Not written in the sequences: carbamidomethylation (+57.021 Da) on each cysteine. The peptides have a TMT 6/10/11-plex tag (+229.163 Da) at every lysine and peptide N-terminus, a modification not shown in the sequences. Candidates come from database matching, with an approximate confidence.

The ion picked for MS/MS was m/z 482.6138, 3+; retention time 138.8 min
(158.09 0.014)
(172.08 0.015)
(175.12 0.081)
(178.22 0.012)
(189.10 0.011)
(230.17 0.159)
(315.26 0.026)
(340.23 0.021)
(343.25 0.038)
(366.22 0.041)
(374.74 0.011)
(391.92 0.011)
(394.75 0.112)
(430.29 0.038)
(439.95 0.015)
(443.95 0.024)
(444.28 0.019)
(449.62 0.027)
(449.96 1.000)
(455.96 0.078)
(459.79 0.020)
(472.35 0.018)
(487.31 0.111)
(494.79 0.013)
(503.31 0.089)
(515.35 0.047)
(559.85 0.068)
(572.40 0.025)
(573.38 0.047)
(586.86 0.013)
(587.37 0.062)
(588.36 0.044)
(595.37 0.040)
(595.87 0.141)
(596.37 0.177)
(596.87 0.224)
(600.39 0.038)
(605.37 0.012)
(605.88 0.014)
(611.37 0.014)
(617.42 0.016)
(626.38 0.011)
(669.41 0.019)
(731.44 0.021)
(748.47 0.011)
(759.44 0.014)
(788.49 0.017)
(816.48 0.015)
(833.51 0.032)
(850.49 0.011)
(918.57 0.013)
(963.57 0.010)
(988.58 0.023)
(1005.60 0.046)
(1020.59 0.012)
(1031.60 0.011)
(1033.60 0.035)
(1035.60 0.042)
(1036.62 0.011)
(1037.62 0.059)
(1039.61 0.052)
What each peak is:
y1 +R	175.12
y3²⁺ +FK	340.23
b1 +L	343.25
b2 +S	430.29
b3 +G	487.31
b4 +L	600.39
y1-NH3	158.09
y2-NH3	515.35
y4-H3PO4	748.47
y4-H3PO4²⁺	374.74
y6-H3PO4	918.57
y6-H3PO4²⁺	459.79
y7-H3PO4	1005.60
y7-H3PO4²⁺	503.31
b5-H3PO4	669.41
b6-H3PO4	816.48
b7-H3PO4²⁺	587.37
a1	315.26
a4	572.40
prec-H3PO4³⁺	449.96
cleaved tag	230.17
ID: LSGLS[Phospho]FKR (prob. 99%)
PTMs: phosphorylation on S5
Calculated mass: 1444.8209 Da
Source protein: MARCKS-related protein (Marcksl1, P28667)
Residues: 100-107
Taxon: Mus musculus

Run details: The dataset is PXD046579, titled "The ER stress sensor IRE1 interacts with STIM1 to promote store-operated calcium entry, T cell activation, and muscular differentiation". Sample from Mus musculus. Recorded for this sample: strain: mouse embryonic fibroblasts; material: cells; medium: 25 mM glucose medium; extract: Fe-NTA phosphopeptide enrichment; mixed genotypes: IRE1 knockout and IRE1 knockout with IRE1-HA re-expression. The protease used was trypsin. The peptide ions were fragmented by HCD; the mass spectrometer was Orbitrap Fusion Lumos.